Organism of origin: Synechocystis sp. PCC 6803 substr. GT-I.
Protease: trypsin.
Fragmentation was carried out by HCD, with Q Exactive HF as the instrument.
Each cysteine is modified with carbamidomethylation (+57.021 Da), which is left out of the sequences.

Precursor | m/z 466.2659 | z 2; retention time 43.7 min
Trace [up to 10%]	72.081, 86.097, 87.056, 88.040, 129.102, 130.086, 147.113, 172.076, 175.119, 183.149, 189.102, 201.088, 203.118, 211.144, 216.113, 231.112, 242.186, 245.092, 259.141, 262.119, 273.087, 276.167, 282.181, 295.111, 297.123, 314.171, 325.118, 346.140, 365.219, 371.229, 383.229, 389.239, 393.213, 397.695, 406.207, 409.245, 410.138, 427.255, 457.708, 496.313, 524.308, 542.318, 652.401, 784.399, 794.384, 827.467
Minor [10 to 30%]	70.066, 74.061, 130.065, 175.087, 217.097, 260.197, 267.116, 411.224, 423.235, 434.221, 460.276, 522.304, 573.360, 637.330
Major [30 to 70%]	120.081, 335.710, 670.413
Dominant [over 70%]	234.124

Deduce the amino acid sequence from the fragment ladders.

The precursor ion (m/z 466.2659, charge 2+) has a neutral mass of 930.517 Da.

y series from the C-terminal end, starting value H2O + H+ (19.018):
y1 147.113: +128.095 = K
y2 260.197: +113.084 = L/I
y3 389.239: +129.042 = E
y4 460.276: +71.037 = A
y5 573.360: +113.084 = L/I
y6 670.413: +97.053 = P
Subtract the last y ion from the whole peptide (MH+): 261.11 = a gap that fits F + N (order open)

What the steps support is <261.11>PLAELK; they leave the rest open. Each L may be isoleucine.

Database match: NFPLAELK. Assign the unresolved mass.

NF accounts for the 261.11 gap (calc. 261.111).
Total: 930.517 Da calculated, 930.517 Da from the precursor.

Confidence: 99%
Ion assignments: {"imm P": 70.066, "imm L/I": 86.097, "a1+": 87.056, "imm F": 120.081, "y1-H2O+": 129.102, "y1-NH3+": 130.086, "y1+": 147.113, "internal PL-CO": 183.149, "internal AE": 201.088, "internal PL": 211.144, "a2+": 234.124, "y2-H2O+": 242.186, "b2-NH3+": 245.092, "y2+": 260.197, "b2+": 262.119, "internal PLA": 282.181, "internal LAE": 314.171, "y6++": 335.710, "y3-H2O+": 371.229, "y3+": 389.239, "y7++": 409.245, "internal PLAE": 411.224, "internal LAEL": 427.255, "y4+": 460.276, "internal PLAEL": 524.308, "y5+": 573.360, "y6-H2O+": 652.401, "y6+": 670.413}
Looks chimeric with: M[+15.9949]FDVFTR, charge 2, m/z 466.22; its peaks: y1+ 175.119, y2+ 276.167, b2+ 295.111, b3+ 410.138, y3+ 423.235, y4+ 522.304, y5+ 637.330, y6+ 784.399